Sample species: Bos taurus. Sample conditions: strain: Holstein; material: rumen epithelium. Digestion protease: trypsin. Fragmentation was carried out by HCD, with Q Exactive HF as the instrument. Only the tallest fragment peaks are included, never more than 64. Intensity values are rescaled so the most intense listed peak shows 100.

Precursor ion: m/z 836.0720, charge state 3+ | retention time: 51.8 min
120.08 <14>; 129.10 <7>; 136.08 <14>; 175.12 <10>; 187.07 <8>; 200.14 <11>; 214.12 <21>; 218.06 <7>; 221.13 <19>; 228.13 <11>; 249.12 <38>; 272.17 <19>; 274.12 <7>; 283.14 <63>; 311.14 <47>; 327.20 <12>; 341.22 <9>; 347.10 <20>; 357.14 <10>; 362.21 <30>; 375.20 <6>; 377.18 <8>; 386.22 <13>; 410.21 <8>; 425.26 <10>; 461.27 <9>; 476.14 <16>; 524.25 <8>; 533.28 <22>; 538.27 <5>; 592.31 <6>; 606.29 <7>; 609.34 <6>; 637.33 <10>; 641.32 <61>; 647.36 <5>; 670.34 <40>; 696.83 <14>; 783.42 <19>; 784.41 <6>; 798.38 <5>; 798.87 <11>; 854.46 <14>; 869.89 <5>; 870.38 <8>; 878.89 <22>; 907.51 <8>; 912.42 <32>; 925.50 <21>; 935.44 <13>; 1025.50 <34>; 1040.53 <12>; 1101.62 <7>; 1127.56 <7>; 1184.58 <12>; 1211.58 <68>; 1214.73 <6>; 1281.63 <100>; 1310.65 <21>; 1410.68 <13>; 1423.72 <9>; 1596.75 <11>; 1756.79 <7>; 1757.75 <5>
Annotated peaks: y_1 at 175.12 | y_2 at 272.17 | y_3 at 386.22 | y_4 at 533.28 | y_5 at 670.34 | y_6 at 783.42 | y_7 at 854.46 | y_8 at 925.50 | y_9 at 1040.53 | y_10 at 1127.56 | y_11 at 1184.58 | y_12 at 1281.63 | y_12(2+) at 641.32 | y_13 at 1410.68 | y_15 at 1596.75 | y_15(2+) at 798.87 | y_16 at 1756.79 | y_16(2+) at 878.89 | y_17(2+) at 935.44 | b_2 at 311.14 | b_3 at 410.21 | b_4 at 524.25 | b_5 at 637.33 | y_13-H2O(2+) at 696.83 | y_16-H2O(2+) at 869.89 | y_16-NH3(2+) at 870.38 | a_2 at 283.14 | a_5 at 609.34 | GE internal at 187.07 | NL-CO internal at 200.14 | VN internal at 214.12 | C[Carbamidomethyl]G internal at 218.06 | NL internal at 228.13 | LC[Carbamidomethyl] internal at 274.12 | VNL internal at 327.20 | NLL internal at 341.22 | C[Carbamidomethyl]GE internal at 347.10 | PGSD internal at 357.14 | YVN internal at 377.18 | C[Carbamidomethyl]GEE internal at 476.14 | imm. F at 120.08 | imm. Y at 136.08
Best hit: FYVNLLC[Carbamidomethyl]GEEPGSDAALHFNPR
Reliability: probable
Alternatives: none
Formula: C112H164N30O34S
Share of listed intensity explained: 69%
Order not fixed by the main ion series: F1-Y2, G8-E9